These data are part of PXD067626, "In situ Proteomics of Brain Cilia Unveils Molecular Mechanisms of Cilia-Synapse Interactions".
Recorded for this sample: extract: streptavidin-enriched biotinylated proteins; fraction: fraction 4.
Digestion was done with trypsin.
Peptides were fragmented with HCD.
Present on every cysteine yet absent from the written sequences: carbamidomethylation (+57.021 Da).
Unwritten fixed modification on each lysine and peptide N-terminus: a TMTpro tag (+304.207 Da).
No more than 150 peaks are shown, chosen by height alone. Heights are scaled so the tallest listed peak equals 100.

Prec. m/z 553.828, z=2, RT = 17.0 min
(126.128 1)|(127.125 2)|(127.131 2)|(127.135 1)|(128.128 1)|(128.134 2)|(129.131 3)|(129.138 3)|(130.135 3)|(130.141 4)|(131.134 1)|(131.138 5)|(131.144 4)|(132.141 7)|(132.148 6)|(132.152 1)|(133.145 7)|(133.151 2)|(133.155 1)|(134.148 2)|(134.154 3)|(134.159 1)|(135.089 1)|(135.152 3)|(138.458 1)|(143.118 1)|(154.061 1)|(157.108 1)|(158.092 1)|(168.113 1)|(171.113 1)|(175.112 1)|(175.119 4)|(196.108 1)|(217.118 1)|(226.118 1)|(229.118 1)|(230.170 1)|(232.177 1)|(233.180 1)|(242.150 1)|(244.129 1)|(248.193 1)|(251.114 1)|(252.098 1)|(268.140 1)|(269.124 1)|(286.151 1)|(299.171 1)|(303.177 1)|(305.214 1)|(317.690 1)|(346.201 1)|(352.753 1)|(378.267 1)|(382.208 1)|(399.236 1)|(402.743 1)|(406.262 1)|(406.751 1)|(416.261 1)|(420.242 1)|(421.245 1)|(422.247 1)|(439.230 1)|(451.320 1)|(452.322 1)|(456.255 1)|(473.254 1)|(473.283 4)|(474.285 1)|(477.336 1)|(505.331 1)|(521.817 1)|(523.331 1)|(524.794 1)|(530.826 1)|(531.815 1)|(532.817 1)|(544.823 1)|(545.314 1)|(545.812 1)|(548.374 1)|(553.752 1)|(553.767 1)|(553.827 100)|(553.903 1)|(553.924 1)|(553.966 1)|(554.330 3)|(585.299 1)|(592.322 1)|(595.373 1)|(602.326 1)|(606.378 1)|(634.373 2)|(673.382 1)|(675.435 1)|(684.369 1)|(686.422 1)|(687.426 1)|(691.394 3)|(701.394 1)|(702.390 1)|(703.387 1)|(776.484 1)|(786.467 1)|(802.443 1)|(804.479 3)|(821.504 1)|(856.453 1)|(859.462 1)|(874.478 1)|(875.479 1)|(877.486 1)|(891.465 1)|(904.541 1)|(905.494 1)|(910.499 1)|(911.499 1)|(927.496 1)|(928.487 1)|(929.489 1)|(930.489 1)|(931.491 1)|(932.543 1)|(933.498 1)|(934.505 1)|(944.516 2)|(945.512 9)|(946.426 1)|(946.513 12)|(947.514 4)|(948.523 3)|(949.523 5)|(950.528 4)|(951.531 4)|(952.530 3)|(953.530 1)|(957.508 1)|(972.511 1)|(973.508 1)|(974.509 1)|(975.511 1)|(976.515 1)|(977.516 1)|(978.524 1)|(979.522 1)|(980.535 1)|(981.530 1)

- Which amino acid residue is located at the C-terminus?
  Arginine [R].

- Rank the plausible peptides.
  TVEGLQR, firm

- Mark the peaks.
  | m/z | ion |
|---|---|
| 126.128 | reporter ion |
| 127.125 | reporter ion |
| 127.131 | reporter ion |
| 127.135 | reporter ion |
| 128.128 | reporter ion |
| 128.134 | reporter ion |
| 129.131 | reporter ion |
| 129.138 | reporter ion |
| 130.135 | reporter ion |
| 130.141 | reporter ion |
| 131.134 | reporter ion |
| 131.138 | reporter ion |
| 131.144 | reporter ion |
| 132.141 | reporter ion |
| 132.148 | reporter ion |
| 132.152 | reporter ion |
| 133.145 | reporter ion |
| 133.151 | reporter ion |
| 133.155 | reporter ion |
| 134.148 | reporter ion |
| 134.154 | reporter ion |
| 134.159 | reporter ion |
| 135.152 | reporter ion |
| 157.108 | y1-18 |
| 158.092 | y1-17 |
| 175.119 | y1 |
| 286.151 | y2-17 |
| 299.171 | GLQ internal |
| 303.177 | y2 |
| 305.214 | whole tag |
| 378.267 | a1 |
| 399.236 | y3-17 |
| 406.262 | b1 |
| 416.261 | y3 |
| 456.255 | y4-17 |
| 473.283 | y4 |
| 474.285 | y4 isotope |
| 477.336 | a2 |
| 505.331 | b2 |
| 544.823 | precursor-18(2+) |
| 545.314 | precursor-17(2+) |
| 545.812 | precursor-17(2+) isotope |
| 553.827 | precursor(2+) |
| 585.299 | y5-17 |
| 602.326 | y5 |
| 606.378 | a3 |
| 634.373 | b3 |
| 673.382 | b4-18 |
| 684.369 | y6-17 |
| 691.394 | b4 |
| 701.394 | y6 |
| 776.484 | a5 |
| 786.467 | b5-18 |
| 804.479 | b5 |
| 904.541 | a6 |
| 932.543 | b6 |

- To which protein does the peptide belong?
  Junction-mediating and -regulatory protein (Jmy, Q9QXM1), residues 873 to 879.